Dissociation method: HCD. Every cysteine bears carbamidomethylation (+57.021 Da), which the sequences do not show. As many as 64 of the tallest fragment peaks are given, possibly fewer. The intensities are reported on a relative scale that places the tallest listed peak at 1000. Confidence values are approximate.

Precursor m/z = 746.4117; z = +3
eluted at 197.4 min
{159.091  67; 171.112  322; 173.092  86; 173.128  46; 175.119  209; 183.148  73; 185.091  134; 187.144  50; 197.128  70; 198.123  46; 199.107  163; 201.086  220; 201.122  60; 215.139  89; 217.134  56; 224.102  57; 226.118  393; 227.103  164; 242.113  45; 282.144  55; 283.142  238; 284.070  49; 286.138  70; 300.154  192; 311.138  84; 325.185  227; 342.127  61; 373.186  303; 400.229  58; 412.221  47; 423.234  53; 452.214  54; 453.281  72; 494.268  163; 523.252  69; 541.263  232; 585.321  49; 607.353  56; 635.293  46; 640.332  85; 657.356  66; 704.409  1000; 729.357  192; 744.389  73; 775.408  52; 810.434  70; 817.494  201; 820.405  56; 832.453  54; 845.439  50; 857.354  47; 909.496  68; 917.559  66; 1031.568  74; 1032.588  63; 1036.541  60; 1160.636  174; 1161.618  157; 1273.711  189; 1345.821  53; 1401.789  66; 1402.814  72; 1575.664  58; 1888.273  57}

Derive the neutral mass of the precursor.
A neutral mass of 2236.213 Da follows from (m/z − 1.00728) × 3.

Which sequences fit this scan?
{"AVDPEPQVKLEDVLPLAFTR": "firm"}

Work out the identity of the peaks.
y(6): 704.409
b(2): 171.112
int(PQV): 325.185
y(1): 175.119
y(7): 817.494
y(11): 1273.711
y(10): 1160.636
y(4): 494.268
y(9): 1031.568
int(PQVK): 453.281
b(3): 286.138
y(12): 1401.789
int(DPE): 342.127
y(5): 607.353
int(PEPQ): 452.214
y(3): 423.234